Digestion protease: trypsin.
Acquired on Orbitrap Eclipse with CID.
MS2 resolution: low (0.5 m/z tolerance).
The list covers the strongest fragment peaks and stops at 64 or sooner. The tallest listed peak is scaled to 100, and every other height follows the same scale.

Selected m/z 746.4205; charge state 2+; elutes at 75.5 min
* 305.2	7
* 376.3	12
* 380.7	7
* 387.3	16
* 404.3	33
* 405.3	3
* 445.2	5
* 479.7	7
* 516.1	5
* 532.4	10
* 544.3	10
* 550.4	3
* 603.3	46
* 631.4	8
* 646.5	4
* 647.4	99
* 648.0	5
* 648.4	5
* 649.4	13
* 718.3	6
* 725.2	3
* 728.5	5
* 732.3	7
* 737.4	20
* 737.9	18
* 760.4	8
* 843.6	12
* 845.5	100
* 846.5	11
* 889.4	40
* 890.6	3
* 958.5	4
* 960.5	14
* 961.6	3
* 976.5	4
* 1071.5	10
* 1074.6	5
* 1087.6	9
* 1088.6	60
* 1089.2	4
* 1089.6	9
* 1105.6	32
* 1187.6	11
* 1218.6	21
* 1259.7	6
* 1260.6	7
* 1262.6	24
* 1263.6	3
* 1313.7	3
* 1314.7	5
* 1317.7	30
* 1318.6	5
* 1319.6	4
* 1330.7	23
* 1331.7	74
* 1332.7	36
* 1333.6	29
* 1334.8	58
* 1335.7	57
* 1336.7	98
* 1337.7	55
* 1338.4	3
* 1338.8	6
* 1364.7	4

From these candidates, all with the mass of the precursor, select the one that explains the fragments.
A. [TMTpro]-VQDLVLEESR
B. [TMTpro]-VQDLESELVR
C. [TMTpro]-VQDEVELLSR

The peptide is [TMTpro]-VQDLESELVR (B). Matches (b and y ions) = 10 for A, 17 for B and 8 for C.

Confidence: 0.99
Fragment matches: 387.3 = y3, 603.3 = y5, 845.5 = y7, 960.5 = y8, 1088.6 = y9, 404.3 = b1, 532.4 = b2, 647.4 = b3, 760.4 = b4, 889.4 = b5, 976.5 = b6, 1105.6 = b7, 1218.6 = b8, 1317.7 = b9, 1071.5 = y9-NH3, 958.5 = b6-H2O, 1087.6 = b7-H2O, 376.3 = a1, 737.4 = p-H2O++, 405.3 = b1 M+1, 846.5 = y7 M+1, 890.6 = b5 M+1, 961.6 = y8 M+1, 1318.6 = b9 M+1